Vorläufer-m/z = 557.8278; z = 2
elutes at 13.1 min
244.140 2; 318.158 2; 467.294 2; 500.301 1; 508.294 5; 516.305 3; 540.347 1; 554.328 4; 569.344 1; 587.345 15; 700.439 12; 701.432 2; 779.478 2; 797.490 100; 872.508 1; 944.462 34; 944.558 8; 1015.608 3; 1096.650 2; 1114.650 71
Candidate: VAFPIAGKSPK (90%)
Modifications: none
Monoisotopic mass: 1113.6546 Da
Taxon: Caenorhabditis elegans
Measured neutral mass: 1113.641 Da
Residues whose order the peaks leave open: G7-K11
Matched peaks: 508.29 -> y10²⁺; 516.31 -> y5; 554.33 -> internal-PIAGKS; 569.34 -> y6-H2O; 587.35 -> y6; 700.44 -> y7; 779.48 -> y8-H2O; 797.49 -> y8; 944.56 -> y9; 1015.61 -> y10

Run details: Sample organism: Caenorhabditis elegans. The study tests whether the C. elegans METTL13 ortholog METL-13 methylates elongation factor EEF-1A at the N-terminal G2 and at K55, as the human enzyme does. EEF-1A was enriched from wild-type and metl-13(tm6870) mutant worm extracts, and its methylation was measured by LC-MS/MS. Protease for the digest: Glu-C.